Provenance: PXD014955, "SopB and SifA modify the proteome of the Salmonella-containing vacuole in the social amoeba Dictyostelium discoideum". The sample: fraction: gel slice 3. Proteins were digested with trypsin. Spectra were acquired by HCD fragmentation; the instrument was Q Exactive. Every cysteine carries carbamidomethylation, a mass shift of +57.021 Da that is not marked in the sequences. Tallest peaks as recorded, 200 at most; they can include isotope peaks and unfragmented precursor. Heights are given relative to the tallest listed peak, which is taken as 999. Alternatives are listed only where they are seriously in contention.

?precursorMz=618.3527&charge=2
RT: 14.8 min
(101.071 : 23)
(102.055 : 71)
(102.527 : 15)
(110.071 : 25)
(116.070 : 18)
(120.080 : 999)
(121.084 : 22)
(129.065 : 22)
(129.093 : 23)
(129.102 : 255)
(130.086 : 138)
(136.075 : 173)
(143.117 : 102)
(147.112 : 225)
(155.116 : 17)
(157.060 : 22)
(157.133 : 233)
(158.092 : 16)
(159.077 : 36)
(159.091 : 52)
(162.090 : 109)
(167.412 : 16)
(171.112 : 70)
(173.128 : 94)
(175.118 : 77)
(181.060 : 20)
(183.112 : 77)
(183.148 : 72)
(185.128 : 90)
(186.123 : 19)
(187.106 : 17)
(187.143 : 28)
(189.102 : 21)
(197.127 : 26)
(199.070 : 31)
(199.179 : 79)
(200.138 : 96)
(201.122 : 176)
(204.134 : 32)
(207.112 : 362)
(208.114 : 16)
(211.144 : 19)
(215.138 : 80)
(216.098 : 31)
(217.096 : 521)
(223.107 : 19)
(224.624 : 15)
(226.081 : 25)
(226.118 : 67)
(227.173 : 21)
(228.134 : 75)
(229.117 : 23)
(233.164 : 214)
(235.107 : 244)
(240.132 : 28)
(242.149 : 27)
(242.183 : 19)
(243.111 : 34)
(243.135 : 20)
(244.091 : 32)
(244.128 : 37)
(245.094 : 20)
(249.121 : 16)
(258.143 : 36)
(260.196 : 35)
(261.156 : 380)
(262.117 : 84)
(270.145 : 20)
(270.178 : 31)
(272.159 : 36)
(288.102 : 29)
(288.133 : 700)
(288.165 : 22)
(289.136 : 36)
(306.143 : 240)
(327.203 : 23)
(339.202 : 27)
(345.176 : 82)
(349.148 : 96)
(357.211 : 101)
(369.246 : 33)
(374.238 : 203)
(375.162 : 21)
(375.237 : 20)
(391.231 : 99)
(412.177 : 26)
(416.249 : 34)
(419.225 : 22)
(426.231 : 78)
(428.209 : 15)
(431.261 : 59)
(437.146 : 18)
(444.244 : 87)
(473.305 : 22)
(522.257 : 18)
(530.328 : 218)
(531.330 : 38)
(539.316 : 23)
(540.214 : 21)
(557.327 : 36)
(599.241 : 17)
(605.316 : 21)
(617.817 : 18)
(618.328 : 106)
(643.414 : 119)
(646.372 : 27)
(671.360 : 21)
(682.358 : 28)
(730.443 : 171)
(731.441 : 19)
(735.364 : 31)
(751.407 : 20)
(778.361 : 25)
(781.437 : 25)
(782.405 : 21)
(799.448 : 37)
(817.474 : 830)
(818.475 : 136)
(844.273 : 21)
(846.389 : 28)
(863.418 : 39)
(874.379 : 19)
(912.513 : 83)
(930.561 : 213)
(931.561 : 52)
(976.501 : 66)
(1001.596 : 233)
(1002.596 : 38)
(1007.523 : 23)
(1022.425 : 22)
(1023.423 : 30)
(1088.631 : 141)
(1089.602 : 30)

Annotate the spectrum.
y1 147.112; y2 261.156; y3 374.238; y4 473.305; y5 530.328; y6 643.414; y7 730.443; y8 817.474; y9 930.561; y10 1001.596; y11 1088.631; b2 235.107; b3 306.143; b4 419.225; b11 1089.602; y1-H2O 129.102; y1-NH3 130.086; y2-NH3 244.128; y3-NH3 357.211; b2-H2O 217.096; b3-H2O 288.133; a2 207.112; a4 391.231; internal-LG-CO 143.117; internal-AI-CO 157.133; internal-SA 159.077; internal-LG 171.112; internal-IS-CO 173.128; internal-IS-H2O 183.112; internal-AI 185.128; internal-IN-CO 200.138; internal-IS 201.122; internal-IN 228.134; internal-SLG-H2O 240.132; internal-SLG 258.143; internal-LGV 270.178; internal-SAI 272.159; internal-VIN 327.203; internal-SSLG 345.176; immonium F 120.080; immonium F M+1 121.084; a2 M+1 208.114; b3-H2O M+1 289.136; y5 M+1 531.330; y7 M+1 731.441; y8 M+1 818.475; y9 M+1 931.561; y10 M+1 1002.596

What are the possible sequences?
FSAISSLGVINK (firm, 99%)

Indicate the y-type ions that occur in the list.
y1, y2, y3, y4, y5, y6, y7, y8, y9, y10 and y11.